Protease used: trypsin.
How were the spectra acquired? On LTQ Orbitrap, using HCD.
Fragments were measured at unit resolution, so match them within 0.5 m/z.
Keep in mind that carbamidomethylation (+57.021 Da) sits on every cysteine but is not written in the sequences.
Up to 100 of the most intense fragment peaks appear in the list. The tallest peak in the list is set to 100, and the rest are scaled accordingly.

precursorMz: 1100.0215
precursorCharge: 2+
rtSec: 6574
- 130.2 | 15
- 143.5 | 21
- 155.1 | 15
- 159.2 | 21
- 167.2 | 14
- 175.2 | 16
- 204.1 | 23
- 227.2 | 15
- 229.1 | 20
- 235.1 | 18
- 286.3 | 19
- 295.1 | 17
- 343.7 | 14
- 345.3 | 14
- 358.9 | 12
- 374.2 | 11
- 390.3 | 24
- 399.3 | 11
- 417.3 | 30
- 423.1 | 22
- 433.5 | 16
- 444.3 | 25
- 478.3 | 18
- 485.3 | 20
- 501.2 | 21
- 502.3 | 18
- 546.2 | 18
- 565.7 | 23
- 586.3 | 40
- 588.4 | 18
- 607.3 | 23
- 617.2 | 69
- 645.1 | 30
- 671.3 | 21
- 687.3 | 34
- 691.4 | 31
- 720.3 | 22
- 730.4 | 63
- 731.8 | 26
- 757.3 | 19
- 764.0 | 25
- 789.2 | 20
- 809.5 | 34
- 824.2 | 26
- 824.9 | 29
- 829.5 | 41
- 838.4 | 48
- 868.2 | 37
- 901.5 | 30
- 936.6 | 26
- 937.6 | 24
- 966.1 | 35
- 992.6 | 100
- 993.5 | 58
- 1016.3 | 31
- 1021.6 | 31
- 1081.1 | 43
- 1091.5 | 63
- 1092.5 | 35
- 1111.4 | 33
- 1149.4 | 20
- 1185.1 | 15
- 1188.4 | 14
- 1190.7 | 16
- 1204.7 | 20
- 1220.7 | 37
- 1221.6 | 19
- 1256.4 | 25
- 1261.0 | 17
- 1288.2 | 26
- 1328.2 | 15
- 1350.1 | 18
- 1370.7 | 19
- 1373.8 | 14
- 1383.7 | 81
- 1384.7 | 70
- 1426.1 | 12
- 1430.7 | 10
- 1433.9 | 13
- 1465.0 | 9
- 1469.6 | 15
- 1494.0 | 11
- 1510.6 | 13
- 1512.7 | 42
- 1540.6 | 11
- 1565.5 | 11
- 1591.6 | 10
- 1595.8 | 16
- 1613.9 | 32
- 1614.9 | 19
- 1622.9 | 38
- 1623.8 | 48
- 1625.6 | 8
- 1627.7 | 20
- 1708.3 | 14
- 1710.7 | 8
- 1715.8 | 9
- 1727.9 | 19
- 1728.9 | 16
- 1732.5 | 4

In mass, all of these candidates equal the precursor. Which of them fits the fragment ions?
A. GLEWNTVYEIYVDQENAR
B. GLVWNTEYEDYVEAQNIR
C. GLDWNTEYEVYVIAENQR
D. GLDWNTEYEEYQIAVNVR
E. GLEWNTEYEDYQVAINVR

GLDWNTEYEVYVIAENQR, listed as C.

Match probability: 99%
Fragment ions:
W immonium	159.2
y1	175.2
b3	286.3
y3-H2O	399.3
y3	417.3
a4	444.3
y4	546.2
b5	586.3
y5	617.2
b6	687.3
y6	730.4
y7	829.5
y8	992.6
y8 M+1	993.5
y10	1220.7
y10 M+1	1221.6
b11	1370.7
y11	1383.7
y11 M+1	1384.7
b12	1469.6
y12	1512.7
y13-H2O	1595.8
y13	1613.9
y13 M+1	1614.9
a14	1625.6
y14-NH3	1710.7
y14	1727.9
y14 M+1	1728.9